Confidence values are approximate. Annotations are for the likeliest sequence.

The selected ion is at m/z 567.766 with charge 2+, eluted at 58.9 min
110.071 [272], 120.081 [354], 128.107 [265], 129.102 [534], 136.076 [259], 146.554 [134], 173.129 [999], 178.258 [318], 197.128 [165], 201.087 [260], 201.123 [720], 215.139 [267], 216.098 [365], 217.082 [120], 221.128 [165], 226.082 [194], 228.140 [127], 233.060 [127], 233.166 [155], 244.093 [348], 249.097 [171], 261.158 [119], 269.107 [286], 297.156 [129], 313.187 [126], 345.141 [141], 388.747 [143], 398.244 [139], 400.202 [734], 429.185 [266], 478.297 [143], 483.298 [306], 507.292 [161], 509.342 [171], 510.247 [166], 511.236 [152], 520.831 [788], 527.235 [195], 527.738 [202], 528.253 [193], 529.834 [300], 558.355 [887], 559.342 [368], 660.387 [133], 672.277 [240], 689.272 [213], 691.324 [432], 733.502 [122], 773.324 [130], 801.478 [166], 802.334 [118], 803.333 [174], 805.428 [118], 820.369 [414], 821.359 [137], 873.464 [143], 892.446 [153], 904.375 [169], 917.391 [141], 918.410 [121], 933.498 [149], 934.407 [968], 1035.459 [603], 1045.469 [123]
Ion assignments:
400.202  y3+
528.253  y4+
691.324  y5+
820.369  y6+
934.407  y7+
1035.459  y8+
201.123  b2+
510.247  y4-H2O+
511.236  y4-NH3+
803.333  y6-NH3+
917.391  y7-NH3+
297.156  b3-H2O+
173.129  a2+
345.141  internal TNE
429.185  internal YQH
110.071  immonium H
136.076  immonium Y
What it could be:
- VTNEYQHML - firm
Molecular formula: C49H75N13O16S
Calculated monoisotopic mass: 1133.5175 Da
Share of listed intensity explained: 39%
Cleavages seen: 6 of 8
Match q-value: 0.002
From protein: Armadillo repeat-containing X-linked protein 3 (ARMCX3, Q9UH62)
Measured neutral mass: 1133.517 Da
Residues the ladder does not order: H7-L9

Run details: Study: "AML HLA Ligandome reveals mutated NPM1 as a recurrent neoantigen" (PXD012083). Species sampled: Homo sapiens. Experimental condition: clinical group: acute myeloid leukemia; extract: HLA-bound peptides (immunoprecipitation). Proteolytic digestion was not part of the sample preparation. The peptide ions were fragmented by HCD.